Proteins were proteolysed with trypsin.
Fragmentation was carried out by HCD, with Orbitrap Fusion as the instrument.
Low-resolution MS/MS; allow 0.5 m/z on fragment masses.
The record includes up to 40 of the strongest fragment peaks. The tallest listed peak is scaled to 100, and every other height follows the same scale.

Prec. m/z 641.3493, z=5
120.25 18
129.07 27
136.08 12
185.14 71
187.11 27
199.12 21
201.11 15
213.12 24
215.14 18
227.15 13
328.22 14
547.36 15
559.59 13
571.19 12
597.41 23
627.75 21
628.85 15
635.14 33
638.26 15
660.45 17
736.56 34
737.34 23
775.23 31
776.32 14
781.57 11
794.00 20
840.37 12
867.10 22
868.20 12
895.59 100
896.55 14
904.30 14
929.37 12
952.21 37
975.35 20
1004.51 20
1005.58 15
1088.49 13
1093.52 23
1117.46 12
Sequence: IVDVSEKESEALLGFLFAHITKPEFQVR
Match confidence: 0.90
PTMs: none; Molecular formula: C148H232N36O43; Monoisotopic mass: 3201.7074 Da; Mass error: +0.8 ppm; Share of listed intensity explained: 57%; Residues whose order the peaks leave open: I1-V2, V4-L12, F15-A18, T21-K22, P23-R28
Fragment matches:
120.25 → immonium F
185.14 → a2
213.12 → b2
328.22 → b3
559.59 → y9^2+
597.41 → y15^3+
627.75 → y10^2+
635.14 → y16^3+
775.23 → y6
776.32 → y6 iso1
867.10 → y14^2+
895.59 → y15^2+
952.21 → y16^2+
975.35 → b18^2+
1004.51 → y8
1005.58 → y8 iso1
1088.49 → a10
1117.46 → y9